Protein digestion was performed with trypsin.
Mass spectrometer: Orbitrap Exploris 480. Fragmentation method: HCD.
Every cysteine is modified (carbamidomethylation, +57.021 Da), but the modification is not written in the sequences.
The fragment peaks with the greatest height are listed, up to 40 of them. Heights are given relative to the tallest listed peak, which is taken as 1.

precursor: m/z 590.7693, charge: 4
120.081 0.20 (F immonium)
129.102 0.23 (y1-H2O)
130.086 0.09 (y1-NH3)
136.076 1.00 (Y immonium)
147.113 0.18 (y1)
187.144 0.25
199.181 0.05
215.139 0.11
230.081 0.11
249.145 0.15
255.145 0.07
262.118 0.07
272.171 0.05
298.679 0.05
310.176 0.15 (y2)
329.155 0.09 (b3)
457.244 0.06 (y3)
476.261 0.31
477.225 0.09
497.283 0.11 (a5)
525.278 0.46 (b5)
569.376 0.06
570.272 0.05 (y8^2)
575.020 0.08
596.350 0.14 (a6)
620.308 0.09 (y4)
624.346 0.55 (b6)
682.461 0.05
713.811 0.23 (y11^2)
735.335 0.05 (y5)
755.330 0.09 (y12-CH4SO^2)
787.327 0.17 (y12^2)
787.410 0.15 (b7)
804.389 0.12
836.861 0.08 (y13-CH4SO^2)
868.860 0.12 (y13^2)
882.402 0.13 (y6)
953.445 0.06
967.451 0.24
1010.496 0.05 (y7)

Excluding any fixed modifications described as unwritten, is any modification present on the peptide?
Yes. What should be reported: oxidation on M8.

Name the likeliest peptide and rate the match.
DGRPVVYM(ox)GDDEKFDYFYK
Est. probability: 0.99

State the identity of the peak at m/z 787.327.
The ion observed at m/z 787.327 is y12^2. It represents the last 12 residues (MGDDEKFDYFYK), charge 2+.

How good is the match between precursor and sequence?
By calculation the m/z is 590.7690, which means an error of +0.6 ppm.

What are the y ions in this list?
y1, y2, y3, y4, y5, y6, y7, y8, y11, y12 and y13.

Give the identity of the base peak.
m/z 136.076 = Y immonium; the immonium ion of tyrosine.